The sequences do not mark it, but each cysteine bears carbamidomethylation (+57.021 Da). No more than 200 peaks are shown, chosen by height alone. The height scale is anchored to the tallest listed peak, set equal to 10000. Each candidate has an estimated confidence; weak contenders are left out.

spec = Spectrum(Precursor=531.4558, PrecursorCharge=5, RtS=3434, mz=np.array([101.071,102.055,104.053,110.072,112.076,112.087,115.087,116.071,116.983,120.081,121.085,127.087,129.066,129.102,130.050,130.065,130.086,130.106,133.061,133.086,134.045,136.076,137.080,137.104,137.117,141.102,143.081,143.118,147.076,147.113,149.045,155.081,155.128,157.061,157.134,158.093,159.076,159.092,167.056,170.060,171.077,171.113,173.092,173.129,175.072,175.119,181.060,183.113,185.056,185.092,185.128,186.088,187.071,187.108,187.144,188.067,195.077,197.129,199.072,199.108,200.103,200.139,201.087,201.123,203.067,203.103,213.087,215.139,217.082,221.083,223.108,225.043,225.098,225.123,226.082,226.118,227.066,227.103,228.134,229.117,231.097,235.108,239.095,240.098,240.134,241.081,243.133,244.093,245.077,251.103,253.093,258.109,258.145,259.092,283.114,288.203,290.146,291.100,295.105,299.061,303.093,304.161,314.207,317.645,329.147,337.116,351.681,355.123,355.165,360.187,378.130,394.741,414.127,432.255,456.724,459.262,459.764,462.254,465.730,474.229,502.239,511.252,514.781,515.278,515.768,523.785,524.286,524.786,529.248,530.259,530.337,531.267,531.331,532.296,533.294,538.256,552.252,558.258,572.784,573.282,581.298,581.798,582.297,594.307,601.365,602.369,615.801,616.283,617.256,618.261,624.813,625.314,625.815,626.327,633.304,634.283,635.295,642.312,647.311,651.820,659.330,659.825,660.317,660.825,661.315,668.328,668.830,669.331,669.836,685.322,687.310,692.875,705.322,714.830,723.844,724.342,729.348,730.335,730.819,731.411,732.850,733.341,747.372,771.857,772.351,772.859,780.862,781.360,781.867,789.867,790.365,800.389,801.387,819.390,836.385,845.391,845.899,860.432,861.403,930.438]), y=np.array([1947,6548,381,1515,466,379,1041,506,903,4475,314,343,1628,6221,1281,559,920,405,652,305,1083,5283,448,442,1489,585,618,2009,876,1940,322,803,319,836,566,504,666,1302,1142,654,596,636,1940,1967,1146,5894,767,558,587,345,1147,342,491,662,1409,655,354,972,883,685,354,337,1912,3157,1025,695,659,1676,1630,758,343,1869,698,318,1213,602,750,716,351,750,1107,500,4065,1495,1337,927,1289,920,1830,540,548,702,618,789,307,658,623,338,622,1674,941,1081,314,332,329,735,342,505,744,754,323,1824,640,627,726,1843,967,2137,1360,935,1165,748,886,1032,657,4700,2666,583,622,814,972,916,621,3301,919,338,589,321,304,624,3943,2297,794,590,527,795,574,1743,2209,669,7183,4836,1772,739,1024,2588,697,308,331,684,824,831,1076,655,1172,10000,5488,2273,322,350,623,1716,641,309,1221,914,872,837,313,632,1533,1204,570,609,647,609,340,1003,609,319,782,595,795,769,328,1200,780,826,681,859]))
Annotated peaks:
* 101.071 = a1
* 102.055 = imm(E)
* 112.087 = imm(R-17)
* 120.081 = b2-18^2
* 158.093 = y1-17
* 175.119 = y1
* 240.134 = b2-17
* 304.161 = y2
* 317.645 = b5^2
* 329.147 = int AEQ
* 355.165 = b3-17
* 378.130 = int DFD
* 394.741 = y6^2
* 432.255 = y3
* 459.262 = y7^2
* 459.764 = y7^2 iso1
* 474.229 = b8^2
* 514.781 = y8-18^2
* 515.278 = y8-18^2 iso1
* 523.785 = y8^2
* 524.286 = y8^2 iso1
* 524.786 = y8^2 iso2
* 529.248 = b9-18^2
* 538.256 = b9^2
* 572.784 = y9-17^2
* 581.298 = y9^2
* 581.798 = y9^2 iso1
* 582.297 = y9^2 iso2
* 617.256 = b5-17
* 618.261 = b5-17 iso1
* 624.813 = y10^2
* 625.314 = y10^2 iso1
* 625.815 = y10^2 iso2
* 634.283 = b5
* 659.330 = y11-18^2
* 668.328 = y11^2
* 668.830 = y11^2 iso1
* 669.331 = y11^2 iso2
* 669.836 = y11^2 iso3
* 723.844 = y12-18^2
* 724.342 = y12-18^2 iso1
* 730.335 = b6-17
* 732.850 = y12^2
* 747.372 = b6
* 780.862 = y13-18^2
* 781.360 = y13-17^2
* 781.867 = y13-17^2 iso1
* 789.867 = y13^2
* 800.389 = b7-18
* 845.391 = y14-17^2
* 845.899 = y14-17^2 iso1
Best candidate: QKDFDIAEQNESSDEESLRKER
Chance of being right: 0.98
Other possibilities: nothing close
Molecular formula: C108H173N33O45; Mass error: +6.1 ppm; Explained intensity: 41%; Cleavages seen: 14 of 21; Protein: DnaJ homolog subfamily C member 1 (DNAJC1, Q96KC8); Residues: 468-489; Observed mass: 2652.243 Da

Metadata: Derived from Homo sapiens. Sample conditions: material: breast tumour tissue (FFPE) spiked with super-SILAC mix. Proteolytic enzyme: trypsin. The fragments were produced by HCD.